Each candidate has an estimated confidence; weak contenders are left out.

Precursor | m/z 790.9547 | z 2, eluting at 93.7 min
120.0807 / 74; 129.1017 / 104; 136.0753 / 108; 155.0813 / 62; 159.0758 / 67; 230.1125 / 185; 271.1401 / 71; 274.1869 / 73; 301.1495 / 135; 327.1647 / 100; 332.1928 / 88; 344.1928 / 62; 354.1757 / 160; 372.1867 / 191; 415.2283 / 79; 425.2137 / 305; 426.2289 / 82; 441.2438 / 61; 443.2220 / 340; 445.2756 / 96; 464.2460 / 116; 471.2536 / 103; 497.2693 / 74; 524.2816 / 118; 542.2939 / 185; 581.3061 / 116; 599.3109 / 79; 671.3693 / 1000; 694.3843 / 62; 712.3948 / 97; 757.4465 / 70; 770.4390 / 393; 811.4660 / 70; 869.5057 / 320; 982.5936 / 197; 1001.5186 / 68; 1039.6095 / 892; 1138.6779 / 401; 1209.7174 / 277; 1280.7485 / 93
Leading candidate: TGAAAAVGLVVPELQGK [0.99]
PTMs: none
Formula: C70H121N19O22
Monoisotopic mass: 1579.8934 Da
Mass error: +0.9 ppm
Backbone bonds with an ion: 12 of 16
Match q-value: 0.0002
Neutral mass: 1579.895 Da
Residues whose order the peaks leave open: T1-G2, P12-E13, Q15-K17
Assigned peaks:
y6 671.37
y10 1039.61
y11 1138.68
y7 770.44
b6 443.22
y8 869.51
b6-H2O 425.21
y12 1209.72
y9 982.59
b5 372.19
b7 542.29
b3 230.11
b5-H2O 354.18
b4 301.15
b7-H2O 524.28
b8-H2O 581.31
y1-H2O 129.10
b9 712.39
y4 445.28
y13 1280.75
y3 332.19
a6 415.23
b8 599.31
GAAA internal 271.14
b10 811.47
b2 159.08
a5 344.19
b9-H2O 694.38

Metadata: Protein digestion was performed with trypsin. Fragment spectra were generated by HCD and measured on Q Exactive HF.